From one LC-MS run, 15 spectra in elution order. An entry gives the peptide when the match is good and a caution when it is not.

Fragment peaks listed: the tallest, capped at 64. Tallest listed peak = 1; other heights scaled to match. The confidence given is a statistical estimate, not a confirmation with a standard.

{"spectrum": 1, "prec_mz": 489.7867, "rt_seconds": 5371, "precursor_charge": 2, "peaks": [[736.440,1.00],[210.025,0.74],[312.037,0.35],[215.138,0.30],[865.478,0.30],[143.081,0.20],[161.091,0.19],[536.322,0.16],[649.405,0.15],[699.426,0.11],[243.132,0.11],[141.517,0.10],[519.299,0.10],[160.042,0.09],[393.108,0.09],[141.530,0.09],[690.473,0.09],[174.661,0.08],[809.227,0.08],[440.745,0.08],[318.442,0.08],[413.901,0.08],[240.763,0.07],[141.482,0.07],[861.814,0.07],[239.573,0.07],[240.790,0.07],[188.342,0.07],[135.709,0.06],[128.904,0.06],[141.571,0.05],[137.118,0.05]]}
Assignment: LESLNIQR(+6) - 0.99
Matched intensity: 41%
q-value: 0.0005
Protein: Eukaryotic translation initiation factor 3 subunit A (EIF3A, Q14152)
Species: Homo sapiens
Order taken from the database: N5-R8
Ion assignments: 215.138: a2, 243.132: b2, 519.299: y4-NH3, 536.322: y4, 649.405: y5, 736.440: y6, 865.478: y7

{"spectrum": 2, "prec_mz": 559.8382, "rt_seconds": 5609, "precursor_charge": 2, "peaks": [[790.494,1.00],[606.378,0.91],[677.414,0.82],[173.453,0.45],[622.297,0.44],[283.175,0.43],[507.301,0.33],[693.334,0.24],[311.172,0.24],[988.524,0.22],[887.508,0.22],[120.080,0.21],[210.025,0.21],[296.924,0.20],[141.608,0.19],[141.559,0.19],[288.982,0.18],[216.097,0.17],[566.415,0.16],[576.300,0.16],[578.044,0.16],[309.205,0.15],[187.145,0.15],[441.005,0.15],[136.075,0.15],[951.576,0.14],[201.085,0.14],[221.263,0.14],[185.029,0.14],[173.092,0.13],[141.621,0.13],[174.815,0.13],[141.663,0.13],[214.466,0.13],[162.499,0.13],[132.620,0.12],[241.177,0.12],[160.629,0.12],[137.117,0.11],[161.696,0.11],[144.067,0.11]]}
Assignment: GGTILAPTVSAK(+4) - 0.80 / another sequence or form - 0.20
Ion assignments: 216.097: b3, 309.205: y3, 311.172: b4-H2O, 606.378: y6, 677.414: y7, 790.494: y8

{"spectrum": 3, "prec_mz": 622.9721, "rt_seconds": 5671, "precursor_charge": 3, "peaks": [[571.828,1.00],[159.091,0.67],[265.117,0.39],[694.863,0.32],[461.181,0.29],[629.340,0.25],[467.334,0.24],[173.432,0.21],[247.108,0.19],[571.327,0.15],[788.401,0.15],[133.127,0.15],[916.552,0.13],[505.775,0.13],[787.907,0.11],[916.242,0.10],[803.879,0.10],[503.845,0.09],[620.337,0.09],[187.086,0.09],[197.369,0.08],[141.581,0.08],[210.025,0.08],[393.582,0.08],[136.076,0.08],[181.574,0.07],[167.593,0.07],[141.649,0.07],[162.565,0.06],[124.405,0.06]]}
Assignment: EYWMDPEGEMK(+4)PGR(+6)K(+4) - 0.90
Matched intensity: 67%
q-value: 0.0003
Protein: Activated RNA polymerase II transcriptional coactivator p15 (SUB1, P53999)
Species: Homo sapiens
Order taken from the database: E1-Y2, P6-E7, G8-K11, P12-K15
Ion assignments: 133.127: y1-H2O, 136.076: imm. Y, 159.091: imm. W, 265.117: a2, 461.181: b3-H2O, 467.334: y4, 571.828: y10++, 620.337: y11-H2O++, 629.340: y11++, 694.863: y12++, 787.907: y13++, 916.552: y8

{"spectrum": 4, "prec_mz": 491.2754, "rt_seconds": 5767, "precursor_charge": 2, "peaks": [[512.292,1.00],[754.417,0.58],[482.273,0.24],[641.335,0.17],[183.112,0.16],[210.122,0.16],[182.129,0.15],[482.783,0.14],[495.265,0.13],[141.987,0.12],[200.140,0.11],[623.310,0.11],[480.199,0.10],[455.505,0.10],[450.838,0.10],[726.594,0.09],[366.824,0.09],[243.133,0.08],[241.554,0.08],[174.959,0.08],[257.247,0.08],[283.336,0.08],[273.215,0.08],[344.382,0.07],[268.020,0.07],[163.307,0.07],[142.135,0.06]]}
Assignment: QVLEPSFR(+6) - 0.85 / another sequence or form - 0.15
Matched intensity: 58%
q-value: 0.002
Protein: Elongation factor 1-gamma (EEF1G, P26641)
Species: Homo sapiens
Order taken from the database: Q1-V2, P5-R8
Ion assignments: 200.140: a2, 210.122: b2-H2O, 243.133: int LE, 482.273: precursor-H2O++, 495.265: y4-NH3, 512.292: y4, 641.335: y5, 754.417: y6

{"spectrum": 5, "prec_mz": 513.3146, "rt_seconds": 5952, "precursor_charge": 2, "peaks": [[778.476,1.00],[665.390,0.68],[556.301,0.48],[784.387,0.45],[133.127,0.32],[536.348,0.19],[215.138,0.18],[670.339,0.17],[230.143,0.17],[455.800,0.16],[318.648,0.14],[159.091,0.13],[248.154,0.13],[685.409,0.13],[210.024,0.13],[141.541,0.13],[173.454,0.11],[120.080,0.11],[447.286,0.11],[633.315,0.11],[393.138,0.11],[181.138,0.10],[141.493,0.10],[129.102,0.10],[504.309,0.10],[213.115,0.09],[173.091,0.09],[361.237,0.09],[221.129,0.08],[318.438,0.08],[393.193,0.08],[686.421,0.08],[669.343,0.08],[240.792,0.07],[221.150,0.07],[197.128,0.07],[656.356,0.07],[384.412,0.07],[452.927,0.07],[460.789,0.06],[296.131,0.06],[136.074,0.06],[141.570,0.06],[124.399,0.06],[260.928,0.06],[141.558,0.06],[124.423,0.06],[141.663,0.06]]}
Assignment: DK(+4)LEEILR(+6) - 0.99
Matched intensity: 38%
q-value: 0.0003
Order taken from the database: E5-L7
Ion assignments: 181.138: y1, 230.143: b2-H2O, 248.154: b2, 361.237: b3, 447.286: y7-NH3++, 455.800: y7++, 504.309: precursor-H2O++, 536.348: y4, 665.390: y5, 778.476: y6

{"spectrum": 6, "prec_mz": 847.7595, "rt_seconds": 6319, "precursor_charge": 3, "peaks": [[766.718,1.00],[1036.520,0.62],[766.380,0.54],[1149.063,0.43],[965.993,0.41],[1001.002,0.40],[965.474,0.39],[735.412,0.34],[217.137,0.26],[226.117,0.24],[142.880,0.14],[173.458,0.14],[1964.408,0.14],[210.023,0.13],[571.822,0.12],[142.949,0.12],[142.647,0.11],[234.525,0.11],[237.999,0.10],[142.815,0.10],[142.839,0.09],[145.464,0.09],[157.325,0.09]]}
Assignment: MLPQAATEDDIR(+10)GQLQSHGVQAR(+10) - 0.60 / another sequence or form - 0.40
Ion assignments: 217.137: a2, 735.412: y13++, 965.474: y17++, 1001.002: y18++, 1036.520: y19++

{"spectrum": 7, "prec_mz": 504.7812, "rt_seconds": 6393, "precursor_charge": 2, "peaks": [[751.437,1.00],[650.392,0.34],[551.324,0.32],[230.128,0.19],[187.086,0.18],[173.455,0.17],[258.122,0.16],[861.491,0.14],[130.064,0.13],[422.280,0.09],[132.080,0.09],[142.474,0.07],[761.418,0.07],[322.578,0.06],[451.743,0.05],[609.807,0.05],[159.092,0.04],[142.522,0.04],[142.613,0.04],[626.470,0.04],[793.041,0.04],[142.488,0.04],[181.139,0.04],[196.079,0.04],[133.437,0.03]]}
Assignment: AWTVEQLR(+6) - 0.99
Matched intensity: 63%
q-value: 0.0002
Protein: Peptidyl-prolyl cis-trans isomerase FKBP3 (FKBP3, Q00688)
Species: Homo sapiens
Order taken from the database: A1-W2, Q6-L7
Ion assignments: 159.092: imm. W, 181.139: y1, 230.128: a2, 258.122: b2, 422.280: y3, 551.324: y4, 650.392: y5, 751.437: y6

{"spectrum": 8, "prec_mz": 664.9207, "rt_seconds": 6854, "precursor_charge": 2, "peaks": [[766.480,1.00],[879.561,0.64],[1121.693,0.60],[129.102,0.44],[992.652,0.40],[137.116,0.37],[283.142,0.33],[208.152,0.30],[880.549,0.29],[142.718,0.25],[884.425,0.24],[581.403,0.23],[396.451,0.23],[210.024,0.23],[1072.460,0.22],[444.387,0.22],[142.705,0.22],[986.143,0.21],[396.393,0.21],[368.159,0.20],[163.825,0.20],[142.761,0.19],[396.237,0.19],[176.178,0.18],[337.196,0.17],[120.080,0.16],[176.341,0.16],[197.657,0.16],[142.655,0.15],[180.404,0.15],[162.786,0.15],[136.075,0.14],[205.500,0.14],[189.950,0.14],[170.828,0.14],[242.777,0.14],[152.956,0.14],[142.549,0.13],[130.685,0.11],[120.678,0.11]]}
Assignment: AK(+8)ELLGQGLLLR(+10) - 0.75 / another sequence or form - 0.25
Ion assignments: 208.152: b2, 337.196: b3, 581.403: y5, 766.480: y7, 879.561: y8, 992.652: y9, 1121.693: y10

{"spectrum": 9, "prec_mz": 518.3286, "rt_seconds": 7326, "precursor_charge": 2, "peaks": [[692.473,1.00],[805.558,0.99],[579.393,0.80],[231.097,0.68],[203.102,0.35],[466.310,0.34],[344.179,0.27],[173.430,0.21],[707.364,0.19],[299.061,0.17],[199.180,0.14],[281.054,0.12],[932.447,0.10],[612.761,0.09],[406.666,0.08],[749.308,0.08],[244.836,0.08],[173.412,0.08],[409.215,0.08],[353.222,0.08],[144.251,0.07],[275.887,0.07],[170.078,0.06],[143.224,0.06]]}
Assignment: TEIIILATR(+6) - 0.99
Matched intensity: 73%
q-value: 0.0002
Protein: Small ribosomal subunit protein uS3 (RPS3, P23396)
Species: Homo sapiens
Order taken from the database: T1-E2, A7-R9
Ion assignments: 203.102: a2, 231.097: b2, 344.179: b3, 353.222: y3, 466.310: y4, 579.393: y5, 692.473: y6, 805.558: y7

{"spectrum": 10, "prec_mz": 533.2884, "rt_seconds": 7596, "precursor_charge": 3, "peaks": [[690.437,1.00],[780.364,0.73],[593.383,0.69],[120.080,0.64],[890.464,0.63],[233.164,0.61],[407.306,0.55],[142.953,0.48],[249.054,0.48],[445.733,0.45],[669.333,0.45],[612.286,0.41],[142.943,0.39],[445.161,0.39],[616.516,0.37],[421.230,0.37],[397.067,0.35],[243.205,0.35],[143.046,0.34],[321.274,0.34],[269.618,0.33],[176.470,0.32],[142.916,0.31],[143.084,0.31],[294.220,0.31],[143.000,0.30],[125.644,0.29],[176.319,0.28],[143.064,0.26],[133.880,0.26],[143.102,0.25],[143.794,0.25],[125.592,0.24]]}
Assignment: EFR(+6)PEDQPWLLR(+6) - 0.85 / another sequence or form - 0.15
Matched intensity: 31%
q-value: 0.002
Protein: General transcription factor IIF subunit 1 (GTF2F1, P35269)
Species: Homo sapiens
Order taken from the database: E1-D6, L11-R12
Ion assignments: 120.080: imm. F, 294.220: y2, 407.306: y3, 421.230: b3-H2O, 593.383: y4, 690.437: y5, 780.364: b6

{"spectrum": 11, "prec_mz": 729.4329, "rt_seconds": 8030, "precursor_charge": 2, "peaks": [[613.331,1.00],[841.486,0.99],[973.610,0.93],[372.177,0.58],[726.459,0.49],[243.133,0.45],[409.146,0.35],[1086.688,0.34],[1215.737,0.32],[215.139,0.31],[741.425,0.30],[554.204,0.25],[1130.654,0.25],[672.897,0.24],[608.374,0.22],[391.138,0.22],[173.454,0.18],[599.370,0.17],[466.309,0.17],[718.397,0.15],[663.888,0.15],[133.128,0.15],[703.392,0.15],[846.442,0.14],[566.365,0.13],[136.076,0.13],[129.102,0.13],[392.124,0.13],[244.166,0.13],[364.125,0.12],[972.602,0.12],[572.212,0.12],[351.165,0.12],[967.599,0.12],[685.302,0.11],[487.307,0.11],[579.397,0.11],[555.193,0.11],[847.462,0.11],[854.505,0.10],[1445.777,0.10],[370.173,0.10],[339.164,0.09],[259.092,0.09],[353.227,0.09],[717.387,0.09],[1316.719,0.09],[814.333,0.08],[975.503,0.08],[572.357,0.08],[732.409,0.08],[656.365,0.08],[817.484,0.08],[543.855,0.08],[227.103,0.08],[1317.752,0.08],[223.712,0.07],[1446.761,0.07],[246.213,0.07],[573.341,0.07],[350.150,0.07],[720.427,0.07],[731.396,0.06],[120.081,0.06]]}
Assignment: IEEIK(+4)DFLLTAR(+6) - 0.99
Matched intensity: 50%
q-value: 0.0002
Protein: Large ribosomal subunit protein eL38 (RPL38, P63173)
Species: Homo sapiens
Order taken from the database: T10-R12
Ion assignments: 120.081: imm. F, 215.139: a2, 243.133: b2, 246.213: int IK(+4), 259.092: int EE, 353.227: y3, 372.177: b3, 466.309: y4, 487.307: y8++, 543.855: y9++, 579.397: y5, 599.370: b5-H2O, 608.374: y10++, 663.888: y11-H2O++, 672.897: y11++, 720.427: precursor-H2O++, 726.459: y6, 732.409: b6, 841.486: y7, 973.610: y8, 1086.688: y9, 1215.737: y10

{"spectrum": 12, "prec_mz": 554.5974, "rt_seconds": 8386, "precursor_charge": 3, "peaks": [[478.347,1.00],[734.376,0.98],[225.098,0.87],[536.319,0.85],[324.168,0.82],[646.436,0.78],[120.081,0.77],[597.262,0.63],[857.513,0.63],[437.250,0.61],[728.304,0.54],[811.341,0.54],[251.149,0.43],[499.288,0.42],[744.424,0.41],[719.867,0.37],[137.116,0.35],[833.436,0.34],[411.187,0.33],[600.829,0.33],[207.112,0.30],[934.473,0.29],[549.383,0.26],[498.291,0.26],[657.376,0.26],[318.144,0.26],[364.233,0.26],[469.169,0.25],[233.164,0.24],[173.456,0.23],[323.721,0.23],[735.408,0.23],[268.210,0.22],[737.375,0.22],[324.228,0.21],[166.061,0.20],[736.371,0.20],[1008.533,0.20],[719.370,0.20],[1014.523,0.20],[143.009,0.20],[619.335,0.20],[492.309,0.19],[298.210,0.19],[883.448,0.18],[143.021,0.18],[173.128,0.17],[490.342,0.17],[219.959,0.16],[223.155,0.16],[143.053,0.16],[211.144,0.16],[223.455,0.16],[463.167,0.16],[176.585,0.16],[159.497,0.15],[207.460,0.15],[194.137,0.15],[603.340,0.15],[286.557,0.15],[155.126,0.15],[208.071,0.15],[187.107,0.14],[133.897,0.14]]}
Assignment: R(+10)DEWMTVDFMSVK(+8) - 0.99
Matched intensity: 25%
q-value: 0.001
Protein: CWF19-like protein 2 (CWF19L2, Q2TBE0)
Species: Homo sapiens
Order taken from the database: R1-E3, F9-V12
Ion assignments: 120.081: imm. F, 137.116: y1-H2O, 155.126: y1, 411.187: b3, 597.262: b4, 619.335: y5, 728.304: b5, 734.376: y6, 811.341: b6-H2O, 833.436: y7, 934.473: y8

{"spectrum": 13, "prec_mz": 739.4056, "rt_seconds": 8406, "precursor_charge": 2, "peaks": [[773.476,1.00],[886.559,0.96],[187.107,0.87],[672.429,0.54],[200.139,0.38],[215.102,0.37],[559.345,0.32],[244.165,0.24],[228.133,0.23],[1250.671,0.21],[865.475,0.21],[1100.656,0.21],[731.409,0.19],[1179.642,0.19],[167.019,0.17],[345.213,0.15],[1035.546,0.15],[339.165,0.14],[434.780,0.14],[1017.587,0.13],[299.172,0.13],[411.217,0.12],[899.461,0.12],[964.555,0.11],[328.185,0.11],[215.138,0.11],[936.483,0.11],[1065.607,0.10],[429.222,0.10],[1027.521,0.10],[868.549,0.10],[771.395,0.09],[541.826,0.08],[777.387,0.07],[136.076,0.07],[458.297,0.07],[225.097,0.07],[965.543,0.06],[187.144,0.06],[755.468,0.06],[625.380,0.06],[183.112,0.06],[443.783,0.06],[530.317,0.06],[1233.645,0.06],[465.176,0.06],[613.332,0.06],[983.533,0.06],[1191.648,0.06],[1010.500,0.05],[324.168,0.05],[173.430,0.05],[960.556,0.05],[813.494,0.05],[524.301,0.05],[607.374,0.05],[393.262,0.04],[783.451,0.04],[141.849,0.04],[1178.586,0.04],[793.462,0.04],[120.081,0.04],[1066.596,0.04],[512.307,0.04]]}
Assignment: NLANTVTEEILEK(+4) - 0.99
Matched intensity: 18%
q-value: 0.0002
Protein: Heterogeneous nuclear ribonucleoprotein Q (SYNCRIP, O60506)
Species: Homo sapiens
Order taken from the database: N1-L2, T7-I10, L11-K13
Ion assignments: 200.139: a2, 228.133: b2, 299.172: b3, 393.262: y3, 524.301: y9-H2O++, 613.332: b6, 865.475: y7, 964.555: y8, 1065.607: y9, 1179.642: y10, 1233.645: y11-NH3, 1250.671: y11

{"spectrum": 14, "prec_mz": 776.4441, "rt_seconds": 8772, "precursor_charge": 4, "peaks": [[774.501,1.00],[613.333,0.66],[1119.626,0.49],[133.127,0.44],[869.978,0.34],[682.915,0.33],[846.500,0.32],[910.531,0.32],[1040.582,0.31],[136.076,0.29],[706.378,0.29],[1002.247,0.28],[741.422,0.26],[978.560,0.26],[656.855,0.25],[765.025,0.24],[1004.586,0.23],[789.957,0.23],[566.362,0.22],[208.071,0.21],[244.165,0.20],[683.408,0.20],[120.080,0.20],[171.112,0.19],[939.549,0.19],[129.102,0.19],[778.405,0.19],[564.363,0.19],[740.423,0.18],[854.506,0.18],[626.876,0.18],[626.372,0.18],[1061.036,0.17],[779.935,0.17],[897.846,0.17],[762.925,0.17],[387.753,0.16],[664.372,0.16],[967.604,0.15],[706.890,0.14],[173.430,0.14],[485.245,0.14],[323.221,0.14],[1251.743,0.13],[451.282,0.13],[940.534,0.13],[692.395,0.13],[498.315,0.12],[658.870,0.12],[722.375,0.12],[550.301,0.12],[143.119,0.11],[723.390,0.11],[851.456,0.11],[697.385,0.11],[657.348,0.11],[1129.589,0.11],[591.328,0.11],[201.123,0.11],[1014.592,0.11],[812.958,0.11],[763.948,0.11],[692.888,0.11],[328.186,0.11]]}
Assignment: VAIEHLDK(+4)ISDSVLVDIK(+4)DTEPLIQTAK(+4) - 0.99
Matched intensity: 59%
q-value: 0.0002
Protein: T-complex protein 1 subunit epsilon (CCT5, P48643)
Species: Homo sapiens
Order taken from the database: V1-A2, E4-H5, L6-D7, S10-D11, T20-E21, P22-L23, T26-K28
Ion assignments: 133.127: y1-H2O, 143.119: a2, 171.112: b2, 201.123: int IS, 323.221: y3, 328.186: int LVD, 387.753: y7++, 451.282: y4, 550.301: b5, 564.363: y5, 613.333: b11++, 626.372: y11++, 626.876: y11++ isotope, 656.855: b12++, 682.915: y12++, 697.385: b13-H2O++, 706.378: b13++, 740.423: y13++, 762.925: b14++, 774.501: y7, 778.405: b7, 789.957: y14++, 846.500: y15++, 869.978: b16++, 910.531: b8, 939.549: y17++, 940.534: y25+++, 1004.586: y9, 1040.582: y19++, 1119.626: y10, 1251.743: y11

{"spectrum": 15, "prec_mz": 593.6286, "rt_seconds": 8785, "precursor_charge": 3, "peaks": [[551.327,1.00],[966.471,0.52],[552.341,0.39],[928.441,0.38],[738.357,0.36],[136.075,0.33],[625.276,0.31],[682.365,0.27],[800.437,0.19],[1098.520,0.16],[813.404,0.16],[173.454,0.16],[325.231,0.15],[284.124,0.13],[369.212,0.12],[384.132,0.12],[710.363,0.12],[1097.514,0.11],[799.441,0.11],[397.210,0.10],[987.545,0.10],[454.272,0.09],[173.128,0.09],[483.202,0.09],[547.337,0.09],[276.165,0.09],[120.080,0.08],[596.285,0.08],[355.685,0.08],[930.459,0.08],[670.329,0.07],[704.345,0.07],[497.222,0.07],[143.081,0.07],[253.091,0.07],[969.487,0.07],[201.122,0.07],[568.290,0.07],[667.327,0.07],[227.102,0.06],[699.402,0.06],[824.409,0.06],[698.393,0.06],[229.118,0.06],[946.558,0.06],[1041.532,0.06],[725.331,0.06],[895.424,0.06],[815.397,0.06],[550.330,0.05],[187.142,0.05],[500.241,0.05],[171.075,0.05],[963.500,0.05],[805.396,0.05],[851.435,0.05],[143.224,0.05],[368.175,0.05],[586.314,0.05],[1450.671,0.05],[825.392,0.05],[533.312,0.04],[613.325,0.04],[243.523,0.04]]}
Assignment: AAVMHDILDMMPEGIK(+8) - 0.99
Matched intensity: 56%
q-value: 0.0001
Protein: Pre-mRNA-processing-splicing factor 8 (PRPF8, Q6P2Q9)
Species: Homo sapiens
Order taken from the database: V3-D6, G14-K16
Ion assignments: 143.081: b2, 201.122: int DI-CO, 227.102: int PE, 229.118: int DI, 253.091: int HD, 276.165: y5++, 284.124: int PEG, 325.231: y3, 368.175: int VMH, 384.132: int MHD, 397.210: int PEGI, 454.272: y4, 483.202: int VMHD, 533.312: y5-H2O, 551.327: y5, 625.276: b6, 682.365: y6, 710.363: a7, 738.357: b7, 813.404: y7, 851.435: b8, 928.441: y8, 966.471: b9, 1041.532: y9, 1097.514: b10

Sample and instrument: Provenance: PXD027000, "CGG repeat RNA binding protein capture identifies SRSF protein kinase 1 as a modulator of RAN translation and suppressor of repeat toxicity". Sample source (organism): Homo sapiens. The study captures proteins bound to CGG repeat RNA inside cells to find regulators of repeat-associated non-AUG (RAN) translation in FXTAS. HEK293T cells were SILAC-labelled, with light cells expressing a PP7-tagged AUG-nLuc control RNA, medium cells a CGG100 repeat RNA and heavy cells a GGGGCC70 repeat RNA. Tagged RNAs were pulled down via FLAG-tagged PP7 coat protein under basal conditions or after thapsigargin-induced stress, in two independent experiments. Conditions of this sample: strain: HEK293T; material: cells; extract: FLAG pull-down of PP7-tagged RNA. Proteins were cut into peptides with trypsin. Fragmentation by HCD; spectra measured on Orbitrap Fusion.